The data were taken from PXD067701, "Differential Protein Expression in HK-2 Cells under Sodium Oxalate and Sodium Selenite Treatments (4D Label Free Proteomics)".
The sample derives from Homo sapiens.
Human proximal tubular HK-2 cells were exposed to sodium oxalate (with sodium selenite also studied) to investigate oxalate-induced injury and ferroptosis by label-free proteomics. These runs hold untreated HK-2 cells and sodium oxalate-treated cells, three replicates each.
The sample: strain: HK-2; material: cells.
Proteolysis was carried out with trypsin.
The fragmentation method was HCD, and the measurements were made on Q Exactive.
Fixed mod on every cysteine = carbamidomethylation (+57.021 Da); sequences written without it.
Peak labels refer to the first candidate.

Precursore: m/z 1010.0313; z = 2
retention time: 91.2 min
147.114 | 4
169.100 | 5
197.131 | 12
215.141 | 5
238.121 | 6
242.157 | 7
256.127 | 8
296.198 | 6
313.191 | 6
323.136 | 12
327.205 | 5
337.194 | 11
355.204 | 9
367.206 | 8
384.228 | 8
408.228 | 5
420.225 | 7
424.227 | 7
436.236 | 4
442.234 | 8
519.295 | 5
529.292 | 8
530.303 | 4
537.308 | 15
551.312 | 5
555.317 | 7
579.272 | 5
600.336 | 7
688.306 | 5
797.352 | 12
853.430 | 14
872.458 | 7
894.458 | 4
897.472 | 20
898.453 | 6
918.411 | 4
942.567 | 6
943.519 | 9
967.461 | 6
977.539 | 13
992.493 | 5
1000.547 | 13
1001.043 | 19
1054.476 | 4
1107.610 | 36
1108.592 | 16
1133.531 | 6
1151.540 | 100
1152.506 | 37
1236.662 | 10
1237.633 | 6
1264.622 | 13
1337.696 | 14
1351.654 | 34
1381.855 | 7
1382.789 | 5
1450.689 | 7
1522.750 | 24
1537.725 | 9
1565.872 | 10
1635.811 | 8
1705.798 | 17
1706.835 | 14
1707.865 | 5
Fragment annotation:
y1: 147.114
y5: 579.272
y7: 797.352
y9: 967.461
y10: 1054.476
y11: 1151.540
y12: 1264.622
y13: 1351.654
y15: 1537.725
y17(2+): 853.430
b2: 215.141
y11-H2O: 1133.531
y18-NH3(2+): 894.458
b2-H2O: 197.131
b3-H2O: 296.198
b6-H2O: 551.312
prec-H2O(2+): 1001.043
internal VPAS: 355.204
internal PASVS: 442.234
internal PASVSL: 555.317
Peptide candidates:
#1 LTVPASVSLPSGISMDTESK (prob. 99%)
Modifications: none
Molecular formula: C86H147N21O32S
Calculated mass: 2018.0242 Da
Precursor mass error: +11.8 ppm
Intensity explained: 39%
Backbone bonds with an ion: 11 of 19
Protein match: Zinc finger protein 384 (ZNF384, Q8TF68)
Protein positions: 53-72
Species: Homo sapiens
Precursor neutral mass: 2018.048 Da
Residues whose order the peaks leave open: L1-T2, P4-A5, S6-V7, G12-I13, S14-M15, D16-S19